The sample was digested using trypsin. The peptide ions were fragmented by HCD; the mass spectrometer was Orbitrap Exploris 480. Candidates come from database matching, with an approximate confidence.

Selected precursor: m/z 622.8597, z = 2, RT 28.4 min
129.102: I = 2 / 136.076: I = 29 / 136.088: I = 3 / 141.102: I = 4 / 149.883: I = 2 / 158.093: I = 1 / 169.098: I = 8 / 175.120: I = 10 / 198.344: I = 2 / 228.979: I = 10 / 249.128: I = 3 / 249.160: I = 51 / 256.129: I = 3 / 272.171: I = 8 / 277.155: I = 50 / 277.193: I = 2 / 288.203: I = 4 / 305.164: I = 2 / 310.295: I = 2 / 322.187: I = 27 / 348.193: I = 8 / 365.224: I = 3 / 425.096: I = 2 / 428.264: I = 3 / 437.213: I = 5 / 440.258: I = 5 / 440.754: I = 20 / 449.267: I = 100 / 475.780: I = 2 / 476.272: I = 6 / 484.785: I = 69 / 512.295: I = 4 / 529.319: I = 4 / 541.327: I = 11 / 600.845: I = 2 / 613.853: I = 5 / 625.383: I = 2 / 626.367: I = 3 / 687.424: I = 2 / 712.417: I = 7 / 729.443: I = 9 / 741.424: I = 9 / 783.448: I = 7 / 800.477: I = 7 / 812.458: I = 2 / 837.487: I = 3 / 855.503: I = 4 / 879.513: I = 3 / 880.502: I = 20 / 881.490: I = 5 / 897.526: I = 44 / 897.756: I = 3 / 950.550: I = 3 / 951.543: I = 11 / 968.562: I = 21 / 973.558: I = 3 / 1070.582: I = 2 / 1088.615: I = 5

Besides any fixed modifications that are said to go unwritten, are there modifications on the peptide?
No modification to report.

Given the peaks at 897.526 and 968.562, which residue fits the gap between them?
The two peaks differ by 71.036; this matches alanine (A), residue mass 71.037.

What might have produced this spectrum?
YLAPASITRPR
Match probability: 0.99

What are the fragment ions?
* 175.12 = y1+
* 272.17 = y2+
* 428.26 = y3+
* 529.32 = y4+
* 729.44 = y6+
* 365.22 = y6++
* 800.48 = y7+
* 897.53 = y8+
* 449.27 = y8++
* 968.56 = y9+
* 484.79 = y9++
* 541.33 = y10++
* 277.16 = b2+
* 348.19 = b3+
* 973.56 = b9+
* 1070.58 = b10+
* 158.09 = y1-NH3+
* 512.30 = y4-NH3+
* 625.38 = y5-NH3+
* 712.42 = y6-NH3+
* 783.45 = y7-NH3+
* 879.51 = y8-H2O+
* 880.50 = y8-NH3+
* 440.26 = y8-H2O++
* 440.75 = y8-NH3++
* 950.55 = y9-H2O+
* 951.54 = y9-NH3+
* 475.78 = y9-H2O++
* 476.27 = y9-NH3++
* 249.16 = a2+
* 613.85 = prec-H2O++
* 141.10 = int AP-CO
* 169.10 = int AP
* 256.13 = int PAS
* 136.08 = imm(Y)

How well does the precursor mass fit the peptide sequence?
Theoretical m/z = 622.8591, thus error = +0.9 ppm.

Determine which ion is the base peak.
m/z 449.267 is labelled y8++, which refers to the last 8 residues (PASITRPR), charge 2+.

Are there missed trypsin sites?
Count: 0.

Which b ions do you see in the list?
b2, b3, b9 and b10.